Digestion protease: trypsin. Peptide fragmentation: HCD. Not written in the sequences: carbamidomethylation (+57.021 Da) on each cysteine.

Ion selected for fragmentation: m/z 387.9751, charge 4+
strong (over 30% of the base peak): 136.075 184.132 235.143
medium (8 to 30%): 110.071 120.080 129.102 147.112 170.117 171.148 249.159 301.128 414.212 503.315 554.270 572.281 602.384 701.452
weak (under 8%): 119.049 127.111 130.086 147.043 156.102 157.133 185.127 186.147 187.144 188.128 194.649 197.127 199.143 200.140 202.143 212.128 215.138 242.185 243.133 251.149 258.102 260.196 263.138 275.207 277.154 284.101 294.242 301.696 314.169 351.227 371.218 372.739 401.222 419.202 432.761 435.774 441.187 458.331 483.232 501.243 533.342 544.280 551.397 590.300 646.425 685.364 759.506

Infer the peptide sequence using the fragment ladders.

Neutral precursor mass: 1547.871 Da, from m/z 387.9751 at charge 4+.

Reading the y ions from the C-terminus, with water plus a proton (19.018) as the start:
y1 147.112: +128.094 = K
y2 275.207: +128.095 = K
y4 503.315: +228.108 = a mass that would fit D + L/I, or E + V, or M + P
y5 602.384: +99.069 = V
y6 701.452: +99.068 = V
Gap between the last y ion and the whole peptide (MH+): 847.43 = an open gap

Here is the b series, read from the N-terminus and starting from a proton (1.007):
b2 301.128: +300.121 = a mass that would fit H + Y, or N + W
b3 414.212: +113.084 = L/I
b4 501.243: +87.031 = S
b5 572.281: +71.038 = A
b6 685.364: +113.083 = L/I

Across the two ladders, b 685.364 to the complement of y 701.452: 163.07 = Y

That gives <gap 300.121>LSALYVV<gap 228.108>KK; these steps do not settle the rest. Any L could be I.

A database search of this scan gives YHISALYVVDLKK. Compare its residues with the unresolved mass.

Gap 300.121 -> YH (300.122)
Gap 228.108 -> DL (228.111)
The whole peptide comes to 1547.871 Da, against 1547.871 measured.

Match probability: 99%
Assignments: 147.112 -> y1 | 275.207 -> y2 | 194.649 -> y3^2+ | 503.315 -> y4 | 602.384 -> y5 | 301.696 -> y5^2+ | 701.452 -> y6 | 351.227 -> y6^2+ | 432.761 -> y7^2+ | 301.128 -> b2 | 414.212 -> b3 | 501.243 -> b4 | 572.281 -> b5 | 685.364 -> b6 | 129.102 -> y1-18 | 130.086 -> y1-17 | 483.232 -> b4-18 | 554.270 -> b5-18 | 157.133 -> AL-28 internal | 171.148 -> VV-28 internal | 185.127 -> AL internal | 199.143 -> VV internal | 235.143 -> YV-28 internal | 242.185 -> LK internal | 249.159 -> LY-28 internal | 251.149 -> HI internal | 263.138 -> YV internal | 277.154 -> LY internal | 314.169 -> VVD internal | 110.071 -> imm(H) | 136.075 -> imm(Y)